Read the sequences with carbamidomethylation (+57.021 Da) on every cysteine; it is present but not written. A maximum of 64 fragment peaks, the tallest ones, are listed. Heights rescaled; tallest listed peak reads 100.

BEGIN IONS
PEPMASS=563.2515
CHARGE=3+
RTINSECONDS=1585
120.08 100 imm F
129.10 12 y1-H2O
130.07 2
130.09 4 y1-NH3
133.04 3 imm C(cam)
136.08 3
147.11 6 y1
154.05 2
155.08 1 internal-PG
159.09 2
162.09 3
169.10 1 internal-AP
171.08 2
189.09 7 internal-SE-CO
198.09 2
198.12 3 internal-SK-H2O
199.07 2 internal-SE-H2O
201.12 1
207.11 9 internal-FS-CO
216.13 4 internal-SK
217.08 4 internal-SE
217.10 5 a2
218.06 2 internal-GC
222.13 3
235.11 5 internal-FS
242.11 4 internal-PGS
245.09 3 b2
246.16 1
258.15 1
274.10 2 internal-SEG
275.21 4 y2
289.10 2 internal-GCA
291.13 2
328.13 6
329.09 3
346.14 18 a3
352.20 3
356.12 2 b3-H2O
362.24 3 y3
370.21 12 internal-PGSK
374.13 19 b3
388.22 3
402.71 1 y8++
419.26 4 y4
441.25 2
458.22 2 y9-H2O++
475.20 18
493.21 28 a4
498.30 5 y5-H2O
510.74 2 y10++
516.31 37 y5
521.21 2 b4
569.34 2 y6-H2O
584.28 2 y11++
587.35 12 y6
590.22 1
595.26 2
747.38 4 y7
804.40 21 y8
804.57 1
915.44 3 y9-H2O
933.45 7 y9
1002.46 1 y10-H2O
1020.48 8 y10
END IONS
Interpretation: FD[Dehydrated]EFFSEGCAPGSKK
Confidence in the match: 0.85
Also possible: none in contention
Mods: dehydration on D2
Theoretical neutral mass: 1686.7348 Da
Precursor error: -1.3 ppm
Cleavages seen: 13 of 14
From protein: Serotransferrin (TF, P02787)
Protein's organism: Homo sapiens
Neutral mass: 1686.733 Da

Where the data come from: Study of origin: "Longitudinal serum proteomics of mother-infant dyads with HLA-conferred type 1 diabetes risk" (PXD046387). organism=Homo sapiens. Sample conditions: material: serum; clinical group: HLA-conferred type 1 diabetes risk; time: time of delivery. Peptides were generated by digestion with trypsin. Spectra were acquired by HCD fragmentation; the instrument was Q Exactive HF.